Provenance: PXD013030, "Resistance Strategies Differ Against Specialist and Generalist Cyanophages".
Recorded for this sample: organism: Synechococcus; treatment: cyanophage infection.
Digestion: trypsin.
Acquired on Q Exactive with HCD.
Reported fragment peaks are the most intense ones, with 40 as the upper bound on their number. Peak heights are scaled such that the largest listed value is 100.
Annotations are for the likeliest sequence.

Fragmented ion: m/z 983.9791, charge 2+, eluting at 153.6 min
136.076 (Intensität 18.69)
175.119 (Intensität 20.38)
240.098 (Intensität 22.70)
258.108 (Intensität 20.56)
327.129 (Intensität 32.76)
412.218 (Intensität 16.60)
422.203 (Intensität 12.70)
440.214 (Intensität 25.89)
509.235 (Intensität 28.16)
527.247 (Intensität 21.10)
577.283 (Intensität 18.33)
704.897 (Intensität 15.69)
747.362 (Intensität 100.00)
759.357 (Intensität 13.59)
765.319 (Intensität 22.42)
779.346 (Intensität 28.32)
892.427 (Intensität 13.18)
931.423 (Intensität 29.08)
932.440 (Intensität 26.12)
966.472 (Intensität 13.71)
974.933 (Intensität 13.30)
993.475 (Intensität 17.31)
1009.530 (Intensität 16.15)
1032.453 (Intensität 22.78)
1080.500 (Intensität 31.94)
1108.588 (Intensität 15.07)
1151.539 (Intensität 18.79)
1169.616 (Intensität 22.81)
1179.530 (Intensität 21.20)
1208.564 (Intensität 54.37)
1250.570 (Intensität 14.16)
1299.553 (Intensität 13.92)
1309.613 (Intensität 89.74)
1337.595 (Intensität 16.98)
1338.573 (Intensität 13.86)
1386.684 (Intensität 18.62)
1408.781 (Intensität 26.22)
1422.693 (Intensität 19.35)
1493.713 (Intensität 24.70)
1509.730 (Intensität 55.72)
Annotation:
y5	577.28
y7	779.35
y8	892.43
y9	993.48
y10	1080.50
y11	1151.54
y12	1208.56
y13	1309.61
y14	1422.69
y15	1509.73
b2	258.11
b2-H2O	240.10
b3-H2O	327.13
b4-H2O	440.21
b5-H2O	527.25
ID: EQSISITGASTLSDSEVDK
How sure: almost certain, 99%
Lower-ranked matches: none in contention
Modifications: none
Elemental formula: C80H135N21O36
Calculated mass: 1965.9379 Da
Precursor mass error: +2.9 ppm
Matched intensity: 46%
Measured neutral mass: 1965.944 Da